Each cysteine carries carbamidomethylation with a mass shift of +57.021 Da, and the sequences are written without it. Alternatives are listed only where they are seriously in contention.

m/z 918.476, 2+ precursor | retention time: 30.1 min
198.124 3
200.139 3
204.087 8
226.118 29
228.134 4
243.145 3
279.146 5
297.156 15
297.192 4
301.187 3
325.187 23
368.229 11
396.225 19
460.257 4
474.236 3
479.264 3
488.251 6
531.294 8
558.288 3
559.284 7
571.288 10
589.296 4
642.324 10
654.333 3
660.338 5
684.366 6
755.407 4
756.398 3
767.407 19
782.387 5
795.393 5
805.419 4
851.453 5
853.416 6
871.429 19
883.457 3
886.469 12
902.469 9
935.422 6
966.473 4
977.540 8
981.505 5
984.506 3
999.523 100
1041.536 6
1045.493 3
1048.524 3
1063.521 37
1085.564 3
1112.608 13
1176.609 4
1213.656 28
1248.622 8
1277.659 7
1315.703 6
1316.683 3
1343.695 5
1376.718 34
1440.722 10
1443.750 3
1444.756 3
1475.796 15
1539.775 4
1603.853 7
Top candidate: APQVYTIPPPKEQM(ox)AK with a sodium ion in place of a proton (+21.982 Da) (unlocalised)
P(correct): 0.40
Runners-up: none
Neutral mass: 1834.937 Da
Annotation: 966.47 (y8) | 1063.52 (y9) | 1176.61 (y10) | 1277.66 (y11) | 1440.72 (y12) | 1539.78 (y13) | 297.16 (b3) | 396.23 (b4) | 559.28 (b5) | 660.34 (b6) | 1343.70 (b12) | 200.14 (y2-18) | 301.19 (y3-64) | 805.42 (y7-64) | 902.47 (y8-64) | 999.52 (y9-64) | 1112.61 (y10-64) | 1213.66 (y11-64) | 1376.72 (y12-64) | 1475.80 (y13-64) | 1603.85 (y14-64) | 279.15 (b3-18) | 642.32 (b6-18) | 755.41 (b7-18) | 756.40 (b7-17) | 368.23 (a4) | 531.29 (a5) | 1315.70 (a12) | 886.47 (p-64^2) | 325.19 (internal-PQV) | 474.24 (internal-PPKE(na)) | 488.25 (internal-PQVY) | 571.29 (internal-PPPKE(na)) | 589.30 (internal-PQVYT)

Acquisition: Proteins were proteolysed with trypsin. These are HCD spectra acquired on Q Exactive.